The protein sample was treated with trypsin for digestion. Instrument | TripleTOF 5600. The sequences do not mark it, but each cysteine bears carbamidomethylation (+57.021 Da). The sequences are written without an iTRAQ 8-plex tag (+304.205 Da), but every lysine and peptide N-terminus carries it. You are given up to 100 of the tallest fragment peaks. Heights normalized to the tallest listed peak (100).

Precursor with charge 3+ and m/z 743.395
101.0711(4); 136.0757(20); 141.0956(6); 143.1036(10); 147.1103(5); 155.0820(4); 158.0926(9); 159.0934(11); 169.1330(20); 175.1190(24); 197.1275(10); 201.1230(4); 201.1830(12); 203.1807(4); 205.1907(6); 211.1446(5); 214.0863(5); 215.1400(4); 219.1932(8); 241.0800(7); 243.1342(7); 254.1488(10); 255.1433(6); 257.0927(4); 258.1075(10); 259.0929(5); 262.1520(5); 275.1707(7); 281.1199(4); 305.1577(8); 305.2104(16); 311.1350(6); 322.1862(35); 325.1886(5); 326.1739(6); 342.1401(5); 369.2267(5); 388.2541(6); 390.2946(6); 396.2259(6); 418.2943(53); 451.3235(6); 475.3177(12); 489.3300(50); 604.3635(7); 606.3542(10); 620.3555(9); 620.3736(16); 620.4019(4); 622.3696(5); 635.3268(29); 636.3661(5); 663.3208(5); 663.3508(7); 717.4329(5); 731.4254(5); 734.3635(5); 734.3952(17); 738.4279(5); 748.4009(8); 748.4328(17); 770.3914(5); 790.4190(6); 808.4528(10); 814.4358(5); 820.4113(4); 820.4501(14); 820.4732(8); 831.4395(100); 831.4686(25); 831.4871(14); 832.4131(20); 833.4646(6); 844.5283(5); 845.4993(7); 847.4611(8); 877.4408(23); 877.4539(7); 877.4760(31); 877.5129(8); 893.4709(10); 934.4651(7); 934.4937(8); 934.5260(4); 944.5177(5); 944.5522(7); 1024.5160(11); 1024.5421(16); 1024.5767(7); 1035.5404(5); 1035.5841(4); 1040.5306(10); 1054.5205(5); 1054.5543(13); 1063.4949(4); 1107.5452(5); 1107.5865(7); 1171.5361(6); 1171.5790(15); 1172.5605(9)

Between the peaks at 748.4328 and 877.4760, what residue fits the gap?
The distance between the peaks is 129.0432, which fits the residue mass of glutamate (E), 129.0426.

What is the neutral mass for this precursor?
Result 2227.163 Da; calc: (m/z − 1.00728) × 3.

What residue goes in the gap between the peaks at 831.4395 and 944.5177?
The peaks are 113.0782 apart, matching leucine or isoleucine (L/I) with residue mass 113.0841.

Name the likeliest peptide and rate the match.
LAMQEFM[Oxidation]ILPVGAANFR
Reliability: 0.99

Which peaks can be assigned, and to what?
831.4395: y8; 418.2943: b1; 489.3300: b2; 322.1862: y2; 877.4760: b5; 635.3268: y6; 175.1190: y1; 169.1330: internal PV-CO; 734.3952: y7; 748.4328: b4; 620.3736: b3; 305.2104: cleaved tag; 1024.5421: b6; 1171.5790: b7; 258.1075: internal QE; 197.1275: internal PV; 254.1488: internal PVG; 158.0926: y1-NH3; 305.1577: y2-NH3; 1107.5865: b7-CH4SO; 396.2259: internal PVGAA; 211.1446: internal LP; 325.1886: internal PVGA; 944.5177: y9; 101.0711: immonium Q

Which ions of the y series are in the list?
y1, y2, y6, y7, y8 and y9.

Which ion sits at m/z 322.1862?
The peak at m/z 322.1862 belongs to y2, i.e. the last 2 residues (FR), charge 1+.